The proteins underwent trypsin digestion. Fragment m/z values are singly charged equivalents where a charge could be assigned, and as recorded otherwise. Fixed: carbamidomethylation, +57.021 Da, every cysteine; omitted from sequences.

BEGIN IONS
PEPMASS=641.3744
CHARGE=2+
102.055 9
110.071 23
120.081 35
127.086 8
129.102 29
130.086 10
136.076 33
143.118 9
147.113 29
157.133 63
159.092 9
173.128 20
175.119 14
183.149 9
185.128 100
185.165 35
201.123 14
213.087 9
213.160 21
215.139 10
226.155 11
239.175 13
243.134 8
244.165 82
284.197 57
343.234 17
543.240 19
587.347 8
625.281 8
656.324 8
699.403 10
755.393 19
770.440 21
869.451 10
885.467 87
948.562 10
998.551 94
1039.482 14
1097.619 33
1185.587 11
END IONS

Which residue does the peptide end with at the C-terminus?
Lysine (K)

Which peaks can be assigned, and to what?
147.113 -> y1, 244.165 -> y2, 343.234 -> y3, 699.403 -> y6, 770.440 -> y7, 885.467 -> y8, 998.551 -> y9, 1097.619 -> y10, 185.128 -> b2, 284.197 -> b3, 129.102 -> y1-H2O, 130.086 -> y1-NH3, 226.155 -> y2-H2O, 157.133 -> a2, 185.165 -> internal-LV-CO, 213.160 -> internal-LV, 102.055 -> E immonium

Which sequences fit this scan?
ALVLDAENIVPK 95%

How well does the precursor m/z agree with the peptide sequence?
The mass error is +0.2 ppm, as the calculated m/z is 641.3743.

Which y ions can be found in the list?
y1, y2, y3, y6, y7, y8, y9 and y10.